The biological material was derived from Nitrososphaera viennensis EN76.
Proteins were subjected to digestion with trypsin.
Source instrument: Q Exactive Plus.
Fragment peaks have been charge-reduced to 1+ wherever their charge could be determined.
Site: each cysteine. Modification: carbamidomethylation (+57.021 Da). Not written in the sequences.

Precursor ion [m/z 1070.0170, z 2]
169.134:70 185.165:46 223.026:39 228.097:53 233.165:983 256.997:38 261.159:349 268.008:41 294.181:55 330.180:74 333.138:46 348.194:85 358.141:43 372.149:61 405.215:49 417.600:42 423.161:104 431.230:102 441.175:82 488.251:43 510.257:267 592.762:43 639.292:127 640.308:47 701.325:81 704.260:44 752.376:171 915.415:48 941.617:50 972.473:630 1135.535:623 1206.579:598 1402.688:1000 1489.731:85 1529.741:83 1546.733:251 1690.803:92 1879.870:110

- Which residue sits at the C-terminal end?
  K = lysine.

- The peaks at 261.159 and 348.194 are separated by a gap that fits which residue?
  The gap amounts to 87.035; the matching residue is serine (S) at residue mass 87.032.

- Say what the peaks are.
  294.181: y2; 510.257: y4; 639.292: y5; 752.376: y6; 972.473: y8; 1135.535: y9; 1206.579: y10; 1402.688: y12; 1489.731: y13; 1546.733: y14; 1690.803: y16; 261.159: b2; 348.194: b3; 405.215: y3-H2O; 1529.741: y14-NH3; 330.180: b3-H2O; 431.230: b4-H2O; 488.251: b5-H2O; 233.165: a2

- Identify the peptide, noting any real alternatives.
  FISTGSGSPVAYGYLESEFK
Match probability: 99%